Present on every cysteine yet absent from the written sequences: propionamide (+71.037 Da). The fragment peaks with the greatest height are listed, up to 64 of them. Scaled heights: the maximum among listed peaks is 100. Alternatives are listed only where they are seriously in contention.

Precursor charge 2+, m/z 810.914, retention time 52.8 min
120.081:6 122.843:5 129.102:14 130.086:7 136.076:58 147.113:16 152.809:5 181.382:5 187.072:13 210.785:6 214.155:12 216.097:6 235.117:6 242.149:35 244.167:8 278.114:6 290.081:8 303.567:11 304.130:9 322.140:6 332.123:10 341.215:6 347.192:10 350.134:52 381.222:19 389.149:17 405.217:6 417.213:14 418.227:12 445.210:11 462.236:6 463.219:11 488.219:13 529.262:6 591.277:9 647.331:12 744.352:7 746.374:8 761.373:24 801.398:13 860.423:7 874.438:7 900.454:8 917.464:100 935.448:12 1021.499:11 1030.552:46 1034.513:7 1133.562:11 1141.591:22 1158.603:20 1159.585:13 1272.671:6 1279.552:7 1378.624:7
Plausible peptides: {"EGYLQIGVNTQAAEK": "very strong, 99%"}
Mods: none; Molecular formula: C70H113N19O25; Monoisotopic mass: 1619.8155 Da; Matched intensity: 67%; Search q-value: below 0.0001; Protein match: Carboxylic ester hydrolase (BREH1, F6RL89); Measured neutral mass: 1619.813 Da; Stretches of unproven order: E1-G2, V8-N9, T10-Q11, A13-E14
Annotated peaks: 917.464 -> y9, 136.076 -> imm Y, 350.134 -> b3, 1030.552 -> y10, 242.149 -> int. LQ, 761.373 -> b7, 1141.591 -> y11-NH3, 1158.603 -> y11, 147.113 -> y1, 129.102 -> y1-H2O, 187.072 -> b2, 418.227 -> y4, 647.331 -> y6, 214.155 -> int. LQ-CO, 463.219 -> b4, 445.210 -> b4-H2O, 332.123 -> b3-H2O, 347.192 -> y3, 591.277 -> b5, 900.454 -> y9-NH3, 744.352 -> b7-NH3, 130.086 -> y1-NH3, 462.236 -> int. GYLQ, 322.140 -> a3, 529.262 -> y5-NH3, 216.097 -> int. NT

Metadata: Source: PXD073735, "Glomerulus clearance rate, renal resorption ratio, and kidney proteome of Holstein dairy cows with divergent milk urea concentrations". organism=Bos taurus. Recorded for this sample: strain: German Holstein; material: kidney cortex and medulla; medium: total mixed ration, 15% crude protein. The proteins were cleaved with trypsin. Instrument = Q Exactive HF.